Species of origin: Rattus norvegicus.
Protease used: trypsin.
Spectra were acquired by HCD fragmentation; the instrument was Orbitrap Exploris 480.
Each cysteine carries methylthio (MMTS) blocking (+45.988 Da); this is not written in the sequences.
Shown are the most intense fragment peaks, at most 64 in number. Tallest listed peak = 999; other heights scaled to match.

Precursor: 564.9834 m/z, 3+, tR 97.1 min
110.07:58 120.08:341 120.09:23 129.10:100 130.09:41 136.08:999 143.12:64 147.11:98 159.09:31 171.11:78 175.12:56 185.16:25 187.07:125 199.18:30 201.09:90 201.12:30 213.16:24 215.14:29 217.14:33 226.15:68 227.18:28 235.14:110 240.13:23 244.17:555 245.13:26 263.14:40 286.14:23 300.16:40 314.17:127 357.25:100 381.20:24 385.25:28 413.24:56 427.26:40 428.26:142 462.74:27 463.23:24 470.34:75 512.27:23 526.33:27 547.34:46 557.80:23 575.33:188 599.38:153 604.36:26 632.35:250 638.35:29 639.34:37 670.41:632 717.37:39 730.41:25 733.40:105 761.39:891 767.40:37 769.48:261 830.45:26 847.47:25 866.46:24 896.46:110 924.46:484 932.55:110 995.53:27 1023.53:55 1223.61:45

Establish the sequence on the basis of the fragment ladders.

With m/z 564.9834 and charge 3+, the precursor has a neutral mass of 1691.928 Da.

y fragments, read from the C-terminus, starting with one water and one proton (19.018):
y1 147.11: +128.09 = K
y2 244.17: +97.06 = P
y3 357.25: +113.08 = L/I
y4 470.34: +113.09 = L/I
y5 599.38: +129.04 = E
y6 670.41: +71.03 = A
y7 769.48: +99.07 = V
y8 932.55: +163.07 = Y
Mass difference, last y ion to MH+: 760.39 = an unread stretch

The b-ion series, read from the N-terminus, with a start of 1.007 (one proton):
b? 428.26: +427.25 = an unread stretch
b? 575.33: +147.07 = F
b? 632.35: +57.02 = G
b? 761.39: +129.04 = E
b? 924.46: +163.07 = Y
b? 1023.53: +99.07 = V
b? 1223.61: +200.08 = a gap that fits A + E (order open)

From these steps alone: (427.25 Da)FGEYVAELLPK. L = Leu or Ile.

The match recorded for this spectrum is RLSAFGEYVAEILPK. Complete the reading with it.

427.25 Da is RLSA, whose residues add up to 427.254.
Total: 1691.925 Da calculated, 1691.928 Da from the precursor.

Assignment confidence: secure, 99%
Peaks accounted for: immonium F at 120.08 | y1-H2O at 129.10 | y1-NH3 at 130.09 | immonium Y at 136.08 | internal VA-CO at 143.12 | y1 at 147.11 | internal VA at 171.11 | internal GE at 187.07 | internal IL-CO at 199.18 | internal AE at 201.09 | internal LS at 201.12 | y2-H2O at 226.15 | internal IL at 227.18 | internal YV-CO at 235.14 | y2 at 244.17 | internal YV at 263.14 | internal VAE at 300.16 | internal AEI at 314.17 | y3 at 357.25 | b7(2+) at 381.20 | y7(2+) at 385.25 | internal VAEI at 413.24 | internal AEIL at 427.26 | b4 at 428.26 | b8(2+) at 462.74 | y4 at 470.34 | b9(2+) at 512.27 | a5 at 547.34 | b5 at 575.33 | y5 at 599.38 | a6 at 604.36 | b6 at 632.35 | y6 at 670.41 | a7 at 733.40 | b7 at 761.39 | y7 at 769.48 | a8 at 896.46 | b8 at 924.46 | y8 at 932.55 | a9 at 995.53 | b9 at 1023.53 | b11 at 1223.61